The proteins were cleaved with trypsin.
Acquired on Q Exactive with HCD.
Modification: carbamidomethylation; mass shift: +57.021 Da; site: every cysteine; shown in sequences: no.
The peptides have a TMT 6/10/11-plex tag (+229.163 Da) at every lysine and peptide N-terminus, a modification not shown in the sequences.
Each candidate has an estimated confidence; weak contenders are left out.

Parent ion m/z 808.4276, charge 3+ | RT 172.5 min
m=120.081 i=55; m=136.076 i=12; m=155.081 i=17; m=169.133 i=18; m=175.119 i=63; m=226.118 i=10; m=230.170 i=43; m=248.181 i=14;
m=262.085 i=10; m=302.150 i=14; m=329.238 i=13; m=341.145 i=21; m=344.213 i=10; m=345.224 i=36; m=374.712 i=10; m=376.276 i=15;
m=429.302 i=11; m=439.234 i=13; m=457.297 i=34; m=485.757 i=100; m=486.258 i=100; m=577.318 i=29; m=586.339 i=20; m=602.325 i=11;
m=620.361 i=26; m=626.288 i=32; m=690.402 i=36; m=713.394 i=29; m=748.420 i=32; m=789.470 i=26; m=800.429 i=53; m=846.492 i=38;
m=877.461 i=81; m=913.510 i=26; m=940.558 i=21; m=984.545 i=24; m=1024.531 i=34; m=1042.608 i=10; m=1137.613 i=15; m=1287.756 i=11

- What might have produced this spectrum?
    NIYQEFLSSQALSPVNIDR: very high, 99%

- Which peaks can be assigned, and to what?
  120.081 (F immonium); 136.076 (Y immonium); 175.119 (y1); 230.170 (cleaved tag); 344.213 (b1); 429.302 (a2); 457.297 (b2); 620.361 (b3); 713.394 (y6); 748.420 (b4); 800.429 (y7); 877.461 (b5); 913.510 (y8); 984.545 (y9); 1024.531 (b6); 1137.613 (b7)

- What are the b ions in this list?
  b1, b2, b3, b4, b5, b6 and b7.

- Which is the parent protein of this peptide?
  Regulator of G-protein signaling 14 (RGS14, O43566), residues 120 to 138.

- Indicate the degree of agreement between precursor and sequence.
  By calculation the m/z is 808.4305, which means an error of -3.5 ppm.